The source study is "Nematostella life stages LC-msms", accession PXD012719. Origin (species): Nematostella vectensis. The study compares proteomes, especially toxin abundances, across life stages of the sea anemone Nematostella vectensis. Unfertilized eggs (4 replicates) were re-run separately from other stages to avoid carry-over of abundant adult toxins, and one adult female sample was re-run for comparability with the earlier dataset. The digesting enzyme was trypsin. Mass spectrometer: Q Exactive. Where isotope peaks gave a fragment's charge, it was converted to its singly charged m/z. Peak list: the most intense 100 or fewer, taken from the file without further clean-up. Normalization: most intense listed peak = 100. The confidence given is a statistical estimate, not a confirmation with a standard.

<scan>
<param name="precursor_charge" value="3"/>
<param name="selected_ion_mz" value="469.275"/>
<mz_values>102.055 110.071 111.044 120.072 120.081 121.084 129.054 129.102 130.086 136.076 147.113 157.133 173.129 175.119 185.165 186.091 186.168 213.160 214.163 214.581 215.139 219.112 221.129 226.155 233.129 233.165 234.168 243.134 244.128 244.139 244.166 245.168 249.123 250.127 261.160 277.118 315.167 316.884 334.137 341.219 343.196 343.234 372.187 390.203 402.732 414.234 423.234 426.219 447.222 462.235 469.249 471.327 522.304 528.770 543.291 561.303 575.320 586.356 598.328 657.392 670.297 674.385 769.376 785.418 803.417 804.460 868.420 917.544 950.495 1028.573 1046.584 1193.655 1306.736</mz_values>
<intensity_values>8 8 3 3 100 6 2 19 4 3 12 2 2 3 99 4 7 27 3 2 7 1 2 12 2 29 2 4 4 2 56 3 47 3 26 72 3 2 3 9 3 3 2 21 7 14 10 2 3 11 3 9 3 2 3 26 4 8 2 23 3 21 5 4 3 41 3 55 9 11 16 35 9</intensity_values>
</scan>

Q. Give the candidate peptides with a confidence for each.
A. VLFELFADKVPK (prob. 99%)

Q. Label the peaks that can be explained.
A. 102.055 = E immonium, 120.081 = F immonium, 121.084 = F immonium isotope, 129.102 = y(1)-H2O, 130.086 = y(1)-NH3, 147.113 = y(1), 185.165 = a(2), 186.168 = a(2) isotope, 213.160 = b(2), 214.163 = b(2) isotope, 215.139 = int. EL-CO, 219.112 = int. FA, 226.155 = y(2)-H2O, 233.165 = int. LF-CO, 234.168 = int. LF-CO isotope, 243.134 = int. EL, 244.128 = int. DK, 244.166 = y(2), 245.168 = y(2) isotope, 249.123 = int. FE-CO, 250.127 = int. FE-CO isotope, 261.160 = int. LF, 277.118 = int. FE, 315.167 = int. ADK, 334.137 = int. FAD, 343.196 = int. DKV, 343.234 = y(3), 390.203 = int. LFE, 402.732 = y(7)++, 414.234 = int. ADKV, 447.222 = int. LFAD, 462.235 = int. FADK, 471.327 = y(4), 586.356 = y(5), 657.392 = y(6), 804.460 = y(7), 917.544 = y(8), 1028.573 = y(9)-H2O, 1046.584 = y(9), 1193.655 = y(10), 1306.736 = y(11)